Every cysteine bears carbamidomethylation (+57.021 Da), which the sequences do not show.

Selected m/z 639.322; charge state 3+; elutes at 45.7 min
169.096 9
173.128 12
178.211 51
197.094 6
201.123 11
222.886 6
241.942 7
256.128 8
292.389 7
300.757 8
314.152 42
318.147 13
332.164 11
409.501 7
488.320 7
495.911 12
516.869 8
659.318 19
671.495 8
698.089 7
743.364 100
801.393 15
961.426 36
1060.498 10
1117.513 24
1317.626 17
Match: ISMVPASIGVCGFEHGVR, 90%
Modified residues: only the fixed ones
Monoisotopic mass: 1914.9444 Da
Backbone bonds with an ion: 8 of 17
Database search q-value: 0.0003
Taxon: Mycolicibacterium smegmatis
Neutral mass: 1914.944 Da
Annotation: 801.393: y7, 961.426: y8, 1060.498: y9, 1117.513: y10, 1317.626: y12, 659.318: y12²⁺, 743.364: y14²⁺, 201.123: b2, 332.164: b3, 314.152: b3-H2O, 173.128: a2, 169.096: int. PA, 256.128: int. PAS, 318.147: int. SMV

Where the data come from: The sample was obtained from Mycolicibacterium smegmatis. Digestion: trypsin. Spectra were recorded on Orbitrap Fusion Lumos using HCD fragmentation.